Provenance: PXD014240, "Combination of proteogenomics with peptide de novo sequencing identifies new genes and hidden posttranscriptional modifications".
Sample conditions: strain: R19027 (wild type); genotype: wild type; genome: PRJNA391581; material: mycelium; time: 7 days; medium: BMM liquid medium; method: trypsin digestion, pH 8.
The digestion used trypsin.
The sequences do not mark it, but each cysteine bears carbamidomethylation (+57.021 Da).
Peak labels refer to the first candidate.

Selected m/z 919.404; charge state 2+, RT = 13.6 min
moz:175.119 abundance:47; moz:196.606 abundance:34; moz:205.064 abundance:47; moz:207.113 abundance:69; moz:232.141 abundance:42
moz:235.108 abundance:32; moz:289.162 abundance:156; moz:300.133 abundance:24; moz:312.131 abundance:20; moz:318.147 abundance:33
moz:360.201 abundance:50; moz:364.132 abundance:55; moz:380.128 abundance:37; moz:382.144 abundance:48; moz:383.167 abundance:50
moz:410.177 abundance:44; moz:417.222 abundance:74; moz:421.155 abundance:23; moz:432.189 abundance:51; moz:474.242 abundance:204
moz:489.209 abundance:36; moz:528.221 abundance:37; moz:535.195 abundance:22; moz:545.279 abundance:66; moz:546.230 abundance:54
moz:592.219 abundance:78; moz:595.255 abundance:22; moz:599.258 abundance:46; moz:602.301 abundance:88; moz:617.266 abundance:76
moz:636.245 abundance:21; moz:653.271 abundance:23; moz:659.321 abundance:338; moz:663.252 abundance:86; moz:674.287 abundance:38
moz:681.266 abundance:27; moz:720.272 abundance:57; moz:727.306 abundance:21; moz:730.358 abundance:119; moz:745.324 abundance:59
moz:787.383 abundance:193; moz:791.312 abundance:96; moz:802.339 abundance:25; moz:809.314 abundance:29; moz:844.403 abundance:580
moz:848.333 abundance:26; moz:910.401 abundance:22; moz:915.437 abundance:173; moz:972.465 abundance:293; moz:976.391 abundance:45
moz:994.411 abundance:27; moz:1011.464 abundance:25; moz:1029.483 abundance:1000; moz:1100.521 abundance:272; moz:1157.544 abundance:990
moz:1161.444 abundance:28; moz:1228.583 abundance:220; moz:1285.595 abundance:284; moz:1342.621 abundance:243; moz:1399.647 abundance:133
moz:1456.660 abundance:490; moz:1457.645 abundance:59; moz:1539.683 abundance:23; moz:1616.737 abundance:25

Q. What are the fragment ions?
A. 175.119 y1+, 205.064 int M(ox)G, 207.113 a2+, 232.141 y2+, 235.108 b2+, 289.162 y3+, 318.147 b3-CH4SO+, 360.201 y4+, 364.132 b3-H2O+, 382.144 b3+, 417.222 y5+, 421.155 b4-H2O+, 432.189 b5-CH4SO+, 474.242 y6+, 489.209 b6-CH4SO+, 535.195 b6-H2O+, 545.279 y7+, 546.230 b7-CH4SO+, 592.219 b7-H2O+, 602.301 y8+, 617.266 b8-CH4SO+, 653.271 a8+, 659.321 y9+, 663.252 b8-H2O+, 674.287 b9-CH4SO+, 681.266 b8+, 720.272 b9-H2O+, 730.358 y10+, 745.324 b10-CH4SO+, 787.383 y11+, 791.312 b10-H2O+, 809.314 b10+, 844.403 y12+, 848.333 b11-H2O+, 910.401 parent-H2O++, 915.437 y13+, 972.465 y14+, 976.391 b13-H2O+, 994.411 b13+, 1029.483 y15+, 1100.521 y16+, 1157.544 y17+, 1228.583 y18+, 1285.595 y19+, 1342.621 y20+, 1399.647 y21+, 1456.660 y22+

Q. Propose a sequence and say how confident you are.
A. SFM(ox)GGGGAGAGGAGGAGGAGGAGGR, probability 99%

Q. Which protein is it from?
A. SGTA homodimerisation domain-containing protein (SMACR_03770, A0A8S8ZHQ7), residues 386 to 410.